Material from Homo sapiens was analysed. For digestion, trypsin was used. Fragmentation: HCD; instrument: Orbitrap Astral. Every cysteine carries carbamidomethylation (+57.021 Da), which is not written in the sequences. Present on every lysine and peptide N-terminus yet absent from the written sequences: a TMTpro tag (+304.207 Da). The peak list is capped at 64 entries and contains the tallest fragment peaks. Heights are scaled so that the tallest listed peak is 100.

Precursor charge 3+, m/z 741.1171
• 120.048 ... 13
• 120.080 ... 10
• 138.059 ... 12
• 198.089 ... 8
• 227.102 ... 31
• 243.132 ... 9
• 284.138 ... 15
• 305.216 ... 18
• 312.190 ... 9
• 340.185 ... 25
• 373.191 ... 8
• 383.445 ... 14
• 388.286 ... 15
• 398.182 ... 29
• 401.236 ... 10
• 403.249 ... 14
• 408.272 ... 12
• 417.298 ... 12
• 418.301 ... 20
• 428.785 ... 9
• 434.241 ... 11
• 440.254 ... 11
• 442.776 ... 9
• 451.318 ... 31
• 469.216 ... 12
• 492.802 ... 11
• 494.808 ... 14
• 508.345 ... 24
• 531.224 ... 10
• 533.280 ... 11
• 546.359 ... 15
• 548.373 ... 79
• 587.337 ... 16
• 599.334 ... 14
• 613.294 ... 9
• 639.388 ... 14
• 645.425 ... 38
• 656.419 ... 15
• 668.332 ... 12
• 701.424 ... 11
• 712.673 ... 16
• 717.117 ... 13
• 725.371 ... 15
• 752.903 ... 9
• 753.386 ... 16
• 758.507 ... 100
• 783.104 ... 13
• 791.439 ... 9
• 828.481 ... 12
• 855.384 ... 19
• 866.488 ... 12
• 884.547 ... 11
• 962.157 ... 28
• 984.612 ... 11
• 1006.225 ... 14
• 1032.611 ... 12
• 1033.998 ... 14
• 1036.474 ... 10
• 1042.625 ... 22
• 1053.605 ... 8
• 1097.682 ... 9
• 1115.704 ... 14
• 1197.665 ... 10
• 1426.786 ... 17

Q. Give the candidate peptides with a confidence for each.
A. LQVLPELLFQSTPK [confident, 99%]

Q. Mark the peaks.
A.
imm F	120.080
whole tag	305.216
LPE internal	340.185
b_1	418.301
y_1	451.318
b_2	546.359
y_2	548.373
b_3	645.425
b_4	758.507
b_6	984.612
b_7	1097.682

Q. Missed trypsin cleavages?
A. No site was missed.